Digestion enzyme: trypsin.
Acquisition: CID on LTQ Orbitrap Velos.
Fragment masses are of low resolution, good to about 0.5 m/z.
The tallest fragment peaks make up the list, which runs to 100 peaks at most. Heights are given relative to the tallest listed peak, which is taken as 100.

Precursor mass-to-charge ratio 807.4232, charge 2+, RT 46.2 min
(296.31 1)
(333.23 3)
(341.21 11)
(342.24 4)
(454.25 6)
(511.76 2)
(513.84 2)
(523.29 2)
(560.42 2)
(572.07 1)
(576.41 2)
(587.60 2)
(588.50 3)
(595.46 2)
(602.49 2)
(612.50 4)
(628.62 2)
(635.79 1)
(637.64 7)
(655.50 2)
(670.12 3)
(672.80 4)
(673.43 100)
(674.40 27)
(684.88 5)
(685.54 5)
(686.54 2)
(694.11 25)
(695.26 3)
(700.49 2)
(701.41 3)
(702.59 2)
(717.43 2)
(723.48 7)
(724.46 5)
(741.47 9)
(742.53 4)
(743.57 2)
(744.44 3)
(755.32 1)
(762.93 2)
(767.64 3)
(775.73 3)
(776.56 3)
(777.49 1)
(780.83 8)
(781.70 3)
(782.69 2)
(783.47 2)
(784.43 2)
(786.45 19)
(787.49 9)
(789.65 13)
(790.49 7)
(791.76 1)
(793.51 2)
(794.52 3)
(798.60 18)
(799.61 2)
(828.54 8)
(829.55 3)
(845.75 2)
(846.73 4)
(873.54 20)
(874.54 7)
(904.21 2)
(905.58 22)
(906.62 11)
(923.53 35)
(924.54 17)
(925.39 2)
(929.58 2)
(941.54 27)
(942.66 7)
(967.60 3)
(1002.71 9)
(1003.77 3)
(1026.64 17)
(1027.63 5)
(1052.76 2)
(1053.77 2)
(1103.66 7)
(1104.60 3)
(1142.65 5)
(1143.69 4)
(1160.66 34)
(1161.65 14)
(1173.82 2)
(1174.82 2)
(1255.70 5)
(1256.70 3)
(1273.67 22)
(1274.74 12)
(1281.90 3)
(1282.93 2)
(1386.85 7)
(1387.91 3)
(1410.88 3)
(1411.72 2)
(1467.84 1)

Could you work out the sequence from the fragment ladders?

Charge 2+ and m/z 807.4232 put the neutral mass of the precursor at 1612.832 Da.

Here is the y series, read from the C-terminus and starting from water plus a proton (19.018):
y ion 333.23: +314.21 = tentatively K/Q + W, order unknown
y ion 673.43: +340.20 = an unresolved gap
y ion 786.45: +113.02 = L/I
y ion 873.54: +87.09 = S
y ion 1002.71: +129.17 = E
y ion 1103.66: +100.95 = T
y ion 1160.66: +57.00 = G
y ion 1273.67: +113.01 = L/I
y ion 1386.85: +113.18 = L/I
Whole peptide (MH+) minus the last y ion: 226.99 = tentatively A + R, or K/Q + V, or L/I + N, order unknown

From a start of one proton (1.007), the b ions read from the N-terminal end:
b ion 341.21: +340.20 = an unresolved gap
b ion 454.25: +113.04 = L/I
b ion 612.50: +158.25 = tentatively A + S, or G + T, order unknown
b ion 741.47: +128.97 = E
b ion 828.54: +87.07 = S
b ion 941.54: +113.00 = L/I
b ion 1410.88: +469.34 = an unresolved gap
b ion 1467.84: +56.96 = G
Mass difference, last b ion to MH+ minus H2O: 127.99 = K/Q

Given the precursor mass, the b ion at 1410.88 and the y ion at 333.23 break bonds that are 129.26 apart: E

Together the steps give [226.99]LLGTESL[340.20]EG(K/Q), with each open stretch written as its mass. L stands for leucine or isoleucine, which have the same mass.

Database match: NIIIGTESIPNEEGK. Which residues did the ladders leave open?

226.99 Da is NI, whose residues add up to 227.127.
340.20 Da is PNE, whose residues add up to 340.138.
Its calculated mass is 1612.831 Da, and the precursor gives 1612.832.

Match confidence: high
Identified fragments:
- y3, 333.23
- b3, 341.21
- b4, 454.25
- b6, 612.50
- y6, 673.43
- y6 isotope, 674.40
- y13++, 694.11
- b7-H2O, 723.48
- b7, 741.47
- b7 isotope, 742.53
- y7, 786.45
- y7 isotope, 787.49
- parent-H2O++, 798.60
- b8, 828.54
- b8 isotope, 829.55
- y8, 873.54
- y8 isotope, 874.54
- b9-H2O, 923.53
- b9, 941.54
- b9 isotope, 942.66
- y9, 1002.71
- y9 isotope, 1003.77
- y10, 1103.66
- y10 isotope, 1104.60
- y11-H2O, 1142.65
- y11-H2O isotope, 1143.69
- y11, 1160.66
- y11 isotope, 1161.65
- y12-H2O, 1255.70
- y12, 1273.67
- y12 isotope, 1274.74
- y13, 1386.85
- y13 isotope, 1387.91
- b13, 1410.88
- b13 isotope, 1411.72
- b14, 1467.84